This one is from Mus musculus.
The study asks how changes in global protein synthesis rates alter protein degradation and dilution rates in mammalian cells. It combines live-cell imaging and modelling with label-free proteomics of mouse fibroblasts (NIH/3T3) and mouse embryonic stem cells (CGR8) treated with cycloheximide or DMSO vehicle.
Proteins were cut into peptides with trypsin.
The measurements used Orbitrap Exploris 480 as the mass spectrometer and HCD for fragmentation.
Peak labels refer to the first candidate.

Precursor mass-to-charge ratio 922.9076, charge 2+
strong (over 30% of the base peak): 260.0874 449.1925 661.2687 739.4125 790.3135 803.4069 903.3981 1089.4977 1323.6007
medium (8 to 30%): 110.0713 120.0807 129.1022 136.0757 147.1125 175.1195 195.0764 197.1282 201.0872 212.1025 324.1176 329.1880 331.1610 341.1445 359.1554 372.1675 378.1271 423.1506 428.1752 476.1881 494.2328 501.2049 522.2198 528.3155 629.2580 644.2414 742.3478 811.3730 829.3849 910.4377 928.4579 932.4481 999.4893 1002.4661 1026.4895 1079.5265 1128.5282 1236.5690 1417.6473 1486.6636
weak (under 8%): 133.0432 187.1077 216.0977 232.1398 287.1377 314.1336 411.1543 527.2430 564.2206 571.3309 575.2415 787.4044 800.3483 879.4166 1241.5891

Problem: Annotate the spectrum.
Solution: 175.12 (y1); 232.14 (y2); 449.19 (y4); 564.22 (y5); 661.27 (y6); 790.31 (y7); 903.40 (y8); 1002.47 (y9); 1089.50 (y10); 1236.57 (y11); 1323.60 (y12); 1486.66 (y13); 260.09 (b3); 359.16 (b4); 522.22 (b5); 644.24 (y6-NH3); 341.14 (b4-H2O); 331.16 (a4); 187.11 (int. SV); 120.08 (imm(F)); 133.04 (imm(C(cam))); 136.08 (imm(Y))

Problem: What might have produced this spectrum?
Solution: SGDVYSFSVLEPDGC[+57.0215]GR
Confidence in the match: 0.99
Further peaks fit a co-eluting peptide: AYHEQLSVAEITNAC[+57.0215]FEPANQM[+15.9949]VK (3+), giving 147.11 (y1); 372.17 (b3); 501.20 (b4); 742.35 (b6); 803.41 (y7); 829.38 (b7); 928.46 (b8); 932.45 (y8); 999.49 (b9); 1128.53 (b10)